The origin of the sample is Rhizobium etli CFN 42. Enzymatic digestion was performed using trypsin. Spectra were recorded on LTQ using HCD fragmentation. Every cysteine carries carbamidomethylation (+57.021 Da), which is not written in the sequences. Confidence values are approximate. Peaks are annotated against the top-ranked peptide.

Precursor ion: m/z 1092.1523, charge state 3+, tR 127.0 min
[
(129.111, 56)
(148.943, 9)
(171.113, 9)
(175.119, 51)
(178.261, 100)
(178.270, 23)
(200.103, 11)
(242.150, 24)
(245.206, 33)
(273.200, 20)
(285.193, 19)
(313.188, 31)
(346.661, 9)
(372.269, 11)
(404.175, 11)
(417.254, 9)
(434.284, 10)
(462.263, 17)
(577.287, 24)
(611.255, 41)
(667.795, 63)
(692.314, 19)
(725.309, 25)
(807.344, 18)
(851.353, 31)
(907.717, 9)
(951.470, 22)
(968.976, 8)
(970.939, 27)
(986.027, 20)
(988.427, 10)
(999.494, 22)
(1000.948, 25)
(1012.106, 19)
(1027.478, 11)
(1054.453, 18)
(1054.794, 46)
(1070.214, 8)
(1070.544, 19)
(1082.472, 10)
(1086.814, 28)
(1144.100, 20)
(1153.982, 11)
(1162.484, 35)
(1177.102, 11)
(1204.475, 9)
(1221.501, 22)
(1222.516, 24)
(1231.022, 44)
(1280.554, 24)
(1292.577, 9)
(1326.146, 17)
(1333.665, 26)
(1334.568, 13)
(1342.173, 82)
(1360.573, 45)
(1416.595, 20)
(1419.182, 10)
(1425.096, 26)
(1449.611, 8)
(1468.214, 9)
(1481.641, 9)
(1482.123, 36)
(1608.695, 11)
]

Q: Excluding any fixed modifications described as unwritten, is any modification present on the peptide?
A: Nope.

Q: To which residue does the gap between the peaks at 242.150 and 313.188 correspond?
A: The spacing of 71.038 matches alanine (A), whose residue mass is 71.037.

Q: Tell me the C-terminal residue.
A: It is arginine (R).

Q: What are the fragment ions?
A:
y1	175.119
y3	462.263
y4	577.287
y5	692.314
y5++	346.661
y6	807.344
y6++	404.175
y10	1221.501
y10++	611.255
y11++	667.795
y12	1449.611
y12++	725.309
y14++	851.353
y17++	1000.948
y18++	1082.472
y19++	1162.484
y20++	1231.022
y21++	1280.554
y22++	1360.573
y23++	1425.096
y24++	1481.641
y27+++	1054.453
b2	171.113
b3	242.150
b4	313.188
b9	951.470
b17++	970.939
b18++	1027.478
y10-NH3	1204.475
y19-NH3++	1153.982
y20-NH3++	1222.516
a4	285.193
internal-GAA	200.103
y27+++ isotope	1054.794

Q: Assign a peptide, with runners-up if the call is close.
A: IGAALECVHCYSLVHDDLPAMDDDDMRR
Confidence: 99%